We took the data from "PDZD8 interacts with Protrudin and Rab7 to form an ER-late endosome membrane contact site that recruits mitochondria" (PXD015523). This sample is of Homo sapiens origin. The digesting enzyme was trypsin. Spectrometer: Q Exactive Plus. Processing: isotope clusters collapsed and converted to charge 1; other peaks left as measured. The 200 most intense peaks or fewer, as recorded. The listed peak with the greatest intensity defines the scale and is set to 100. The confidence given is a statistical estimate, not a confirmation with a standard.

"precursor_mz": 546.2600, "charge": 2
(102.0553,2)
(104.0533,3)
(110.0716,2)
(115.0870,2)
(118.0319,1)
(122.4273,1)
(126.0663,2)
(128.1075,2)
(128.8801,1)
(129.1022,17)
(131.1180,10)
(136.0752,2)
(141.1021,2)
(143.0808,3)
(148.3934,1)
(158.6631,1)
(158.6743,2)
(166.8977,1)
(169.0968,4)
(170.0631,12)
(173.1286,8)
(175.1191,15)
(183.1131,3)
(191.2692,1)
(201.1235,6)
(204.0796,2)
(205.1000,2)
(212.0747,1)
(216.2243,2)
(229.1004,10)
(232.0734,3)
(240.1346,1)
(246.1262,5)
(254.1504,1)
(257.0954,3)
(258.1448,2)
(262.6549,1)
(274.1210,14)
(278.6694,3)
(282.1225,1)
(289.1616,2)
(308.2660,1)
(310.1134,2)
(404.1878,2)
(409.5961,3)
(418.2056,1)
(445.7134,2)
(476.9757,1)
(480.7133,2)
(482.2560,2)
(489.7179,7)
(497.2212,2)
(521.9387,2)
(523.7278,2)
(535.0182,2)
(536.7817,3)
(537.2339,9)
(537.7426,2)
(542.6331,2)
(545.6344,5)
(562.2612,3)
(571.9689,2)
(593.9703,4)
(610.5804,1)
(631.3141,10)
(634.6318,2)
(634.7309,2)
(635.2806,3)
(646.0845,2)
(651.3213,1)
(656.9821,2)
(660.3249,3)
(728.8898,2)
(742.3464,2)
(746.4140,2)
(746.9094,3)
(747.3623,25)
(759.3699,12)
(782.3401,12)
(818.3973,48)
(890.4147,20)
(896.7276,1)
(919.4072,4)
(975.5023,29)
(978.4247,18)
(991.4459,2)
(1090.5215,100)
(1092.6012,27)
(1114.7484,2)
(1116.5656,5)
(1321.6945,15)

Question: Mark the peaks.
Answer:
175.1191: y1
289.1616: y2
418.2056: y3
660.3249: y5
747.3623: y6
818.3973: y7
978.4247: y8
489.7179: y8^2
274.1210: b2
480.7133: y8-18^2
246.1262: a2
537.7426: p-17^2
102.0553: Imm-E

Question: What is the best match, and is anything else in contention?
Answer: {"IC[+57.0215]ASEIENR": 0.99}

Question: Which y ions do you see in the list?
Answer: y1, y2, y3, y5, y6, y7 and y8.

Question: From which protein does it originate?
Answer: Rho GTPase-activating protein 29 (ARHGAP29, Q52LW3), residues 690 to 698.